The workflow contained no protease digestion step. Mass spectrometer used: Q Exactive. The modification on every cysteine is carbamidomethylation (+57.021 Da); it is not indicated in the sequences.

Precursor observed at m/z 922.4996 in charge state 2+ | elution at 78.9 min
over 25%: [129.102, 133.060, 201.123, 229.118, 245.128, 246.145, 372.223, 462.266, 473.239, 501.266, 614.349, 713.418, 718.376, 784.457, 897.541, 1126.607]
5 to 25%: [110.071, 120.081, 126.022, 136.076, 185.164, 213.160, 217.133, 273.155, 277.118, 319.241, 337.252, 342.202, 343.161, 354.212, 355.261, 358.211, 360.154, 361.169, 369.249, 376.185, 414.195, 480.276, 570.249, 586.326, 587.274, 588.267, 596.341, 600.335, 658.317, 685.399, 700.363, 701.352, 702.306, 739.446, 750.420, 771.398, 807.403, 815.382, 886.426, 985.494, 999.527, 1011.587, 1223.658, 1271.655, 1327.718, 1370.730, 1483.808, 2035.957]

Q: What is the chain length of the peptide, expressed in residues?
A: 17 residues.

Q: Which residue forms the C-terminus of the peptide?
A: Asparagine (N).

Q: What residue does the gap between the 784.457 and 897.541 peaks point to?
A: The two peaks differ by 113.084; this matches leucine or isoleucine (L/I), residue mass 113.084.

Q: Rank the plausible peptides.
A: SGKVEIVAINDPFIDLN (confidence 0.90)

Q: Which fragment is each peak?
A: 120.08 = imm(F), 133.06 = y1, 185.16 = int(IV-CO), 213.16 = int(IV), 217.13 = int(PF-CO), 229.12 = y2-NH3, 245.13 = int(PF), 246.15 = y2, 273.16 = b3, 342.20 = int(VEI), 343.16 = y3-H2O, 354.21 = b4-H2O, 358.21 = int(PFI), 360.15 = int(DPF), 361.17 = y3, 372.22 = b4, 376.19 = int(FID), 414.20 = int(AIND), 473.24 = int(DPFI), 501.27 = b5, 586.33 = int(PFIDL), 596.34 = b6-H2O, 614.35 = b6, 700.36 = y6-H2O, 701.35 = y6-NH3, 713.42 = b7, 718.38 = y6, 784.46 = b8, 897.54 = b9, 1011.59 = b10, 1126.61 = b11, 1223.66 = b12, 1370.73 = b13, 1483.81 = b14

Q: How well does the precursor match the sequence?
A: Error in ppm: +6.5 (calculated m/z 922.4936).

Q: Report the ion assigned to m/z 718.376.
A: m/z 718.376 = y6; the last 6 residues (PFIDLN), charge 1+.

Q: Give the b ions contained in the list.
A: b3, b4, b5, b6, b7, b8, b9, b10, b11, b12, b13 and b14.